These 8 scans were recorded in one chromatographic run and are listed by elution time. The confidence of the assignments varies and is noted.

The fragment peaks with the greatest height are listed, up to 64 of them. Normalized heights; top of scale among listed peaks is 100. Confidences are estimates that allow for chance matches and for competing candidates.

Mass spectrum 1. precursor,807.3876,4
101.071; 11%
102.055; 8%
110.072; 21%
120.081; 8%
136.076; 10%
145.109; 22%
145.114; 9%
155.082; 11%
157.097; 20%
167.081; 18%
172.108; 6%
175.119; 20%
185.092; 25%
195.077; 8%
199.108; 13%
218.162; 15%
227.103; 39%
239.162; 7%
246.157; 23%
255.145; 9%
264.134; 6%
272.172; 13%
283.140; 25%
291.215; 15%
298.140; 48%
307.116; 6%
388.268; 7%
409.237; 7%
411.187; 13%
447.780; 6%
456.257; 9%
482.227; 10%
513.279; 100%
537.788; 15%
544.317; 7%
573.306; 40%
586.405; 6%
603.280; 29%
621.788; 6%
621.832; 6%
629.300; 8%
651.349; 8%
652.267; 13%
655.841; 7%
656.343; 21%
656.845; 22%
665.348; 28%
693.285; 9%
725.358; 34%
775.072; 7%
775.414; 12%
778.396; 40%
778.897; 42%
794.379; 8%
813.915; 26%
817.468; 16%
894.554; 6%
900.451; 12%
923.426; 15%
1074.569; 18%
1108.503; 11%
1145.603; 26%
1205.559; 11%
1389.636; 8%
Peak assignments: 175.119 y1 +R, 272.172 y2 +P, 456.257 y4 +PS, 513.279 y5 +G, 725.358 y7 +PD, 652.267 y12 2+, 246.157 b1 +[+144.1021]-T, 817.468 b5, 409.237 b5 2+, 1074.569 b7 +QE, 537.788 b7 2+, 1145.603 b8 +A, 573.306 b8 2+, 621.832 b9 2+ +P, 665.348 b10 2+ +S, 778.396 b12 2+ +PE, 813.915 b13 2+ +A, 255.145 y2-NH3, 794.379 y8-H3PO4, 923.426 y9-H3PO4, 1108.503 y11-H3PO4, 1205.559 y12-H3PO4, 603.280 y12-H3PO4 2+, 1389.636 y14-H3PO4, 656.343 b10-H2O 2+, 218.162 a1, 155.082 internal PG, 157.097 internal PS-CO, 167.081 internal PS-H2O, 185.092 internal PS, 199.108 internal PE-CO, 227.103 internal PE, 283.140 internal PGQ, 298.140 internal EAP, 411.187 internal PSPE, 482.227 internal PSPEA, 101.071 immonium Q, 102.055 immonium E, 145.109 whole tag, 656.845 b10-H2O 2+ M+1, 778.897 b12 2+ M+1
Peptide candidates:
- [+144.1021]-TPSK[+144.1021]DQEAPSPEALPSPGQES[+79.9663]PDGPSPR [0.99]

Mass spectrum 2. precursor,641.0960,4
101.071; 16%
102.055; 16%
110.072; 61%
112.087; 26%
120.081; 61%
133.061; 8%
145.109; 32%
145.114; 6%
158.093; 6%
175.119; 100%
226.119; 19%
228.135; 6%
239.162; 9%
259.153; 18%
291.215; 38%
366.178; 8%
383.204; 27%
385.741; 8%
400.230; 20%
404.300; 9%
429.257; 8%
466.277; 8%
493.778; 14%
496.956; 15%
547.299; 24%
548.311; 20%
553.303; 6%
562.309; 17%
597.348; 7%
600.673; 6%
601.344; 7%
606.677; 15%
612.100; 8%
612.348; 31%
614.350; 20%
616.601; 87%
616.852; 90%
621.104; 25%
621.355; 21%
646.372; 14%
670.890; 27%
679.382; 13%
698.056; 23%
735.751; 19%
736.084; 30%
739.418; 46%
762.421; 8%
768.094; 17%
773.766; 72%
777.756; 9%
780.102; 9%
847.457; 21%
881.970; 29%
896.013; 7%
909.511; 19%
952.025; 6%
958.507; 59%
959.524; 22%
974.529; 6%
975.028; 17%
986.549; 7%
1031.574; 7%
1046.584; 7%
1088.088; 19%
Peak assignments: 175.119 y1 +R, 400.230 y3 +PQ, 547.299 y4 +F, 646.372 y5 +V, 958.507 y8 +PSQ, 614.350 y10 2+ +LR, 670.890 y11 2+ +L, 739.418 y12 2+ +H, 847.457 y14 2+ +SE, 259.153 b1 +[+144.1021]-N, 429.257 b3 +LG, 158.093 y1-NH3, 383.204 y3-NH3, 881.970 y15-H3PO4 2+, 1046.584 y17-H3PO4 2+, 385.741 b5-H3PO4 2+, 986.549 b7-H3PO4, 493.778 b7-H3PO4 2+, 562.309 b8-H3PO4 2+, 909.511 b14-H3PO4 2+, 616.601 p-H3PO4 4+, 226.119 internal PQ, 228.135 internal QV, 101.071 immonium Q, 102.055 immonium E, 110.072 immonium H, 112.087 immonium R-NH3, 120.081 immonium F, 145.109 whole tag, 616.852 p-H3PO4 4+ M+1
Peptide candidates:
- [+144.1021]-NLGK[+144.1021]S[+79.9663]SEHLLRPSQVFPQR [0.98]

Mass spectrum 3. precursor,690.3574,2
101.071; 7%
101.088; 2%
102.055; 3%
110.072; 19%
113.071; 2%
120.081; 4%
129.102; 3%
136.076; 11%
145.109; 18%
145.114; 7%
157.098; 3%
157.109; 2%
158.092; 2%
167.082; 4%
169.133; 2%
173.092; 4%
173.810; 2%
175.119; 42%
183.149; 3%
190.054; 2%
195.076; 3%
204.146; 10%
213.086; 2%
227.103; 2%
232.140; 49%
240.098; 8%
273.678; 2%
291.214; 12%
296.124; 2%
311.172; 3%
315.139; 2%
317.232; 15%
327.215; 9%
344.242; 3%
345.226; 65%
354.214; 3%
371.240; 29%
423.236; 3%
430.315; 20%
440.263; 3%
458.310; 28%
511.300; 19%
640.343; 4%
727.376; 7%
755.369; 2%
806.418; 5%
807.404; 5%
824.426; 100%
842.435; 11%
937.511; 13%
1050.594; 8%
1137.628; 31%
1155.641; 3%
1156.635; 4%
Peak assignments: 175.119 y1 +R, 371.240 y3 +PV, 232.140 b1 +[+144.1021]-S, 345.226 b2 +I, 458.310 b3 +L, 157.109 y1-H2O, 158.092 y1-NH3, 354.214 y3-NH3, 440.263 y4-H3PO4, 511.300 y5-H3PO4, 640.343 y6-H3PO4, 727.376 y7-H3PO4, 824.426 y8-H3PO4, 937.511 y9-H3PO4, 1050.594 y10-H3PO4, 327.215 b2-H2O, 204.146 a1, 317.232 a2, 430.315 a3, 102.055 immonium E, 145.109 whole tag
Peptide candidates:
- [+144.1021]-SILPSEAS[+79.9663]PVR [0.99]

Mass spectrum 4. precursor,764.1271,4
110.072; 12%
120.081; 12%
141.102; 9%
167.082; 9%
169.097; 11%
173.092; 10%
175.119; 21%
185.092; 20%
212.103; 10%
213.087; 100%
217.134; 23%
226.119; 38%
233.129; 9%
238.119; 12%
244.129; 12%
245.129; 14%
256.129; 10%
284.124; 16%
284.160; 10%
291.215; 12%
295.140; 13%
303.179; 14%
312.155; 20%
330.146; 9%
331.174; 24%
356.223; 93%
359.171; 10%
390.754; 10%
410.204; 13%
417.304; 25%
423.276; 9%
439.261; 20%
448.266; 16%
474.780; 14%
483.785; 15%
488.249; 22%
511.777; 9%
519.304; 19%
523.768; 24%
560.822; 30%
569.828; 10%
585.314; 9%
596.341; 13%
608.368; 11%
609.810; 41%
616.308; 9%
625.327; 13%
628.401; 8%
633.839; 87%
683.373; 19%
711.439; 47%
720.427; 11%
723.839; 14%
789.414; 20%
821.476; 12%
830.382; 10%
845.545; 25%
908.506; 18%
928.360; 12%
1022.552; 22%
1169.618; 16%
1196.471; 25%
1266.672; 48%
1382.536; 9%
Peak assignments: 175.119 y1 +R, 417.304 b1 +[+144.1021]-K[+144.1021], 628.401 b3 +PN, 720.427 y5-H3PO4, 821.476 y6-H3PO4, 908.506 y7-H3PO4, 1022.552 y8-H3PO4, 511.777 y8-H3PO4 2+, 1169.618 y9-H3PO4, 585.314 y9-H3PO4 2+, 1266.672 y10-H3PO4, 633.839 y10-H3PO4 2+, 683.373 y11-H3PO4 2+, 723.839 y11-NH3 2+, 789.414 y13-H3PO4 2+, 711.439 b4-H3PO4, 356.223 b4-H3PO4 2+, 448.266 b6-H3PO4 2+, 488.249 b6-H2O 2+, 483.785 b7-H3PO4 2+, 523.768 b7-H2O 2+, 519.304 b8-H3PO4 2+, 569.828 b9-H3PO4 2+, 609.810 b9-H2O 2+, 141.102 internal AP-CO, 167.082 internal PS-H2O, 169.097 internal AP, 173.092 internal AT, 185.092 internal PS, 212.103 internal PN, 213.087 internal PD, 217.134 internal PF-CO, 226.119 internal AAT-H2O, 238.119 internal PSA-H2O, 244.129 internal AAT, 245.129 internal PF, 256.129 internal PSA, 284.124 internal APD, 312.155 internal PDV, 359.171 internal PFN, 120.081 immonium F
Peptide candidates:
- [+144.1021]-K[+144.1021]PNT[+79.9663]PSAATAAPDVPFNSTGS[+79.9663]FK[+144.1021]R [0.90]
- [+144.1021]-K[+144.1021]PNT[+79.9663]PSAATAAPDVPFNST[+79.9663]GSFK[+144.1021]R [0.05]

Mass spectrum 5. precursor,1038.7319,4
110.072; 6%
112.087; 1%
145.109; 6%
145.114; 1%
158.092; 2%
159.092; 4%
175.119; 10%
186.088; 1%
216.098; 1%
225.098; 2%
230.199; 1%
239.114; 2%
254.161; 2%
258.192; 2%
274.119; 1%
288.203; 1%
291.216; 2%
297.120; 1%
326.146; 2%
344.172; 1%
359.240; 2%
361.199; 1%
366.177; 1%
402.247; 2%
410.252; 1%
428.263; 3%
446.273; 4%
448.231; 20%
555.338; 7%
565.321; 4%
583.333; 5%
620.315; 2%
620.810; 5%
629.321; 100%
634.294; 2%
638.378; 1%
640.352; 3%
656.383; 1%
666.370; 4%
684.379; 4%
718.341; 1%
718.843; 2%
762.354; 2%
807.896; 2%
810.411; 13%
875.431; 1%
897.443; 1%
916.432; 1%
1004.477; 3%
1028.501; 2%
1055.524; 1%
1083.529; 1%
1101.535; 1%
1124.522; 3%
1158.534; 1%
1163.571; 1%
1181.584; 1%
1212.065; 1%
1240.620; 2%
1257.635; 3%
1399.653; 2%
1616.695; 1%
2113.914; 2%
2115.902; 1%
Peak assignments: 175.119 y1 +R, 361.199 y2 +W, 448.231 y3 +S, 634.294 y5 +AD, 762.354 y6 +Q, 875.431 y7 +I, 1004.477 y8 +E, 1257.635 y10 +PR, 629.321 y10 2+, 807.896 y13 2+ +IED, 258.192 b1 +[+144.1021]-L, 359.240 b2 +T, 446.273 b3 +S, 583.333 b4 +H, 684.379 b5 +T, 1181.584 b10, 158.092 y1-NH3, 344.172 y2-NH3, 1240.620 y10-NH3, 620.315 y10-H2O 2+, 620.810 y10-NH3 2+, 428.263 b3-H2O, 565.321 b4-H2O, 666.370 b5-H2O, 1163.571 b10-H2O, 230.199 a1, 555.338 a4, 656.383 a5, 225.098 internal SH, 239.114 internal HT, 254.161 internal PR, 274.119 internal SW, 326.146 internal TSH, 402.247 internal EK[+144.1021], 110.072 immonium H, 112.087 immonium R-NH3, 159.092 immonium W, 145.109 whole tag
Peptide candidates:
- [+144.1021]-LTSHTPGLDDEK[+144.1021]EAS[+79.9663]ENETDIEDPREIQADSWR [0.65]
- [+144.1021]-LTSHTPGLDDEK[+144.1021]EASENET[+79.9663]DIEDPREIQADSWR [0.30]

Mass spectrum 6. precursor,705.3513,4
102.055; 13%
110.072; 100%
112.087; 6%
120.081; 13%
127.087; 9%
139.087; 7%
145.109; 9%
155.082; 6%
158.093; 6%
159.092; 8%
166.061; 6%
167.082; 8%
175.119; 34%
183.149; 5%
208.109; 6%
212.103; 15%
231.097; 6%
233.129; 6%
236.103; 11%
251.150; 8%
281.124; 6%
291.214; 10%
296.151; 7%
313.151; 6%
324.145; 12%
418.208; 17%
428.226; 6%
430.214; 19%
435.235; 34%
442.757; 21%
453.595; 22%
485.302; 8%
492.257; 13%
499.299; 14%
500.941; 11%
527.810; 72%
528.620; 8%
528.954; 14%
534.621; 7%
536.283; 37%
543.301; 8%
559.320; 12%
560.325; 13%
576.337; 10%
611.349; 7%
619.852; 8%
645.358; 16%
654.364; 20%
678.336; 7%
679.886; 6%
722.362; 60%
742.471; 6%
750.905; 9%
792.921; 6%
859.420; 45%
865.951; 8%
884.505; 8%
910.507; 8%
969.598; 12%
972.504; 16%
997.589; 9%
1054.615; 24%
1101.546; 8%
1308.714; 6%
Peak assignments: 175.119 y1 +R, 435.235 y3 +PY, 536.283 y4 +T, 722.362 y5 +W, 859.420 y6 +H, 430.214 y6 2+, 972.504 y7 +I, 1101.546 y8 +E, 560.325 b4, 884.505 b7 +PIN, 442.757 b7 2+, 997.589 b8 +L, 499.299 b8 2+, 1054.615 b9 +G, 527.810 b9 2+, 576.337 b10 2+ +P, 619.852 b11 2+ +S, 158.093 y1-NH3, 418.208 y3-NH3, 543.301 b4-NH3, 654.364 b12-H3PO4 2+, 969.598 a8, 127.087 internal GP-CO, 155.082 internal GP, 212.103 internal PN, 231.097 internal TE, 251.150 internal IH, 296.151 internal HW-CO, 313.151 internal PNT, 324.145 internal HW, 102.055 immonium E, 110.072 immonium H, 112.087 immonium R-NH3, 159.092 immonium W, 145.109 whole tag
Peptide candidates:
- [+144.1021]-ATSRPINLGPSS[+79.9663]PNTEIHWTPYR [0.90]

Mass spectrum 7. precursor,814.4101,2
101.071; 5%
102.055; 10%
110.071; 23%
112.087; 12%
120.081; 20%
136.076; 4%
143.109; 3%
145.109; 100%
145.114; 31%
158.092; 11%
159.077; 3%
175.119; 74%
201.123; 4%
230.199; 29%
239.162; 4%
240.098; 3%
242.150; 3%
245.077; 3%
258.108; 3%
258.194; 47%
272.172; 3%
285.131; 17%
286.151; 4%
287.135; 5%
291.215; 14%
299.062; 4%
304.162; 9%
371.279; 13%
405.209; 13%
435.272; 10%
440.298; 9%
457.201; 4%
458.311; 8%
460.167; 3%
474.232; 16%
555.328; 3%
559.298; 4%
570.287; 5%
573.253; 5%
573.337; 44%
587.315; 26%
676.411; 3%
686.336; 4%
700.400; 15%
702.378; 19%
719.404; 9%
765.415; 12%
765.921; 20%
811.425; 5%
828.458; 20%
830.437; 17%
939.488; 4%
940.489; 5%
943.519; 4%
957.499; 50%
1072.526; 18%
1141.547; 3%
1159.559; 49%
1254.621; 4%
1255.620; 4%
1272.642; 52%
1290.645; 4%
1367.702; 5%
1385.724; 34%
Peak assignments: 175.119 y1 +R, 304.162 y2 +E, 405.209 y3 +T, 258.194 b1 +[+144.1021]-I, 371.279 b2 +L, 458.311 b3 +S, 573.337 b4 +D, 702.378 b5 +E, 830.437 b6 +Q, 943.519 b7 +L, 158.092 y1-NH3, 286.151 y2-H2O, 287.135 y2-NH3, 474.232 y4-H3PO4, 587.315 y5-H3PO4, 700.400 y6-H3PO4, 828.458 y7-H3PO4, 957.499 y8-H3PO4, 1072.526 y9-H3PO4, 1159.559 y10-H3PO4, 1272.642 y11-H3PO4, 440.298 b3-H2O, 555.328 b4-H2O, 230.199 a1, 765.415 p-H3PO4 2+, 201.123 internal LS, 240.098 internal EQ-H2O, 242.150 internal QL, 245.077 internal DE, 258.108 internal EQ, 460.167 internal SDEQ, 101.071 immonium Q, 102.055 immonium E, 112.087 immonium R-NH3, 145.109 whole tag, 765.921 p-H3PO4 2+ M+1
Peptide candidates:
- [+144.1021]-ILSDEQLLS[+79.9663]TER [0.98]

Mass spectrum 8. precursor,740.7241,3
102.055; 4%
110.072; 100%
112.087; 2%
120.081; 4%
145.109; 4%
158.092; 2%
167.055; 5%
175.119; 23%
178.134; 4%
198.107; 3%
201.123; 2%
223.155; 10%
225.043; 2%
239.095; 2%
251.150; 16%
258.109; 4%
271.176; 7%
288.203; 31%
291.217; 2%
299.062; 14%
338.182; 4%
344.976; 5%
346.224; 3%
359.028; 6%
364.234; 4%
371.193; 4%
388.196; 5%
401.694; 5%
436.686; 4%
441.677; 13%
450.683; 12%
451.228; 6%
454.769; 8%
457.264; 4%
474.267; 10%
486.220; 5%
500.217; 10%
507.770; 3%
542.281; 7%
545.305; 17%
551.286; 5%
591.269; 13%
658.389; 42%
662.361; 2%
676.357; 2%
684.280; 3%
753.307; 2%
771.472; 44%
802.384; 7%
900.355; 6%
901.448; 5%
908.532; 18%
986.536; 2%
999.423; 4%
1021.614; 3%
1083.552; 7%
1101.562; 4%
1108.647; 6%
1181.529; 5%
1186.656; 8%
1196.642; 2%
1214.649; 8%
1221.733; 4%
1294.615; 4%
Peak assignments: 175.119 y1 +R, 288.203 y2 +L, 474.267 y4 +GE, 545.305 y5 +A, 658.389 y6 +L, 771.472 y7 +L, 908.532 y8 +H, 454.769 y8 2+, 1021.614 y9 +L, 1108.647 y10 +S, 1221.733 y11 +L, 684.280 b4, 900.355 b6 +SE, 450.683 b6 2+, 999.423 b7 +V, 500.217 b7 2+, 158.092 y1-NH3, 271.176 y2-NH3, 457.264 b3-H3PO4, 753.307 b5-H2O, 802.384 b6-H3PO4, 401.694 b6-H3PO4 2+, 441.677 b6-H2O 2+, 901.448 b7-H3PO4, 451.228 b7-H3PO4 2+, 507.770 b8-H3PO4 2+, 1101.562 b9-H3PO4, 1181.529 b9-H2O, 551.286 b9-H3PO4 2+, 591.269 b9-H2O 2+, 1214.649 b10-H3PO4, 1294.615 b10-H2O, 676.357 b11-H3PO4 2+, 201.123 internal LS, 223.155 internal LH-CO, 251.150 internal LH, 258.109 internal AGE, 338.182 internal SLH, 364.234 internal LHL, 371.193 internal LAGE, 102.055 immonium E, 110.072 immonium H, 112.087 immonium R-NH3, 145.109 whole tag
Peptide candidates:
- [+144.1021]-RS[+79.9663]SESEVLSLHLLAGELR [0.50]
- [+144.1021]-RSS[+79.9663]ESEVLSLHLLAGELR [0.45]

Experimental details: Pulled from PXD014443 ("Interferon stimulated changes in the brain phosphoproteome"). Sample from Mus musculus. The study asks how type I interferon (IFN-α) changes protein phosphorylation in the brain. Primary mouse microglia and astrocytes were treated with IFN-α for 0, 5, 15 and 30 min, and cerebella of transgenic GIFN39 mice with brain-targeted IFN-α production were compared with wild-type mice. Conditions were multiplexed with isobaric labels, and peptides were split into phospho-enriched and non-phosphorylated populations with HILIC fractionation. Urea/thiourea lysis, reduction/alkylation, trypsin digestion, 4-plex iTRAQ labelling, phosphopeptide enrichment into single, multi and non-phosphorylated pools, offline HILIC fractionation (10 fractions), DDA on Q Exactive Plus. The proteins had been digested by trypsin.